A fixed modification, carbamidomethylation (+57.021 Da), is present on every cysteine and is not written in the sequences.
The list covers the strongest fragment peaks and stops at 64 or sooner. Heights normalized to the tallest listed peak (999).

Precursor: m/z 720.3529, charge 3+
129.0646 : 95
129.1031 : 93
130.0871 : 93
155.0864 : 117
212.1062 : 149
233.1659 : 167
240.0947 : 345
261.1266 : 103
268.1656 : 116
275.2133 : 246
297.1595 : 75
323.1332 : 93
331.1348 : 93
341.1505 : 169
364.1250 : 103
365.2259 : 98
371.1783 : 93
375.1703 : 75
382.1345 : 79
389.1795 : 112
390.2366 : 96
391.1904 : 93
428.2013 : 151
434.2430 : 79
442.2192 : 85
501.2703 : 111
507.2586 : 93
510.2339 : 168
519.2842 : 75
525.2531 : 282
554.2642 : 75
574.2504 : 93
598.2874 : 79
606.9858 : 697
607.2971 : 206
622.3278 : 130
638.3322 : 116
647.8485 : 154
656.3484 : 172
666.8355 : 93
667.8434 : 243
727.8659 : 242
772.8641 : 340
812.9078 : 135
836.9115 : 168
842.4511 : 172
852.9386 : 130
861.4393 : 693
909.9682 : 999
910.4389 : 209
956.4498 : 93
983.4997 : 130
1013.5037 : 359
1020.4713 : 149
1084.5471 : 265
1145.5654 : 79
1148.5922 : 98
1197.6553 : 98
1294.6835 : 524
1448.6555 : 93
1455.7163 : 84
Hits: {"[Gln->pyro-Glu]-QQTPPGLCPLAGNSVHEDKK": "99%"}
Monoisotopic mass: 2158.0477 Da
Mass error: -5.0 ppm
Share of listed intensity explained: 66%
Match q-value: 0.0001
Protein: Oligoribonuclease, mitochondrial (REXO2, Q9Y3B8)
Location: 130-149
Taxon: Homo sapiens
Order not shown by the fragments: Q1-Q2, G6-L7, G12-N13, S14-V15
Matched peaks: {"909.9682": "y17++", "606.9858": "y17+++", "861.4393": "y16++", "1294.6835": "y12", "1013.5037": "y9", "240.0947": "b2", "525.2531": "int. PPGLC", "1084.5471": "y10", "275.2133": "y2", "727.8659": "y13++", "656.3484": "y5", "842.4511": "y7", "341.1505": "b3", "510.2339": "int. HEDK", "647.8485": "y12++", "428.2013": "int. PGLC", "212.1062": "a2", "812.9078": "y15++", "852.9386": "y16-NH3++", "268.1656": "int. PGL", "638.3322": "y5-H2O", "501.2703": "y4-H2O", "1197.6553": "y11", "390.2366": "y3", "130.0871": "y1-NH3", "371.1783": "int. LCP", "129.1031": "y1-H2O", "323.1332": "b3-H2O", "507.2586": "y9++", "519.2842": "y4"}

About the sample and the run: Sample origin: Homo sapiens. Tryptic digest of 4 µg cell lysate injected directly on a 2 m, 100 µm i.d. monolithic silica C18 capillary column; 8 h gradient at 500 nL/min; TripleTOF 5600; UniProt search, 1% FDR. The digesting enzyme was trypsin. Measured on TripleTOF 5600.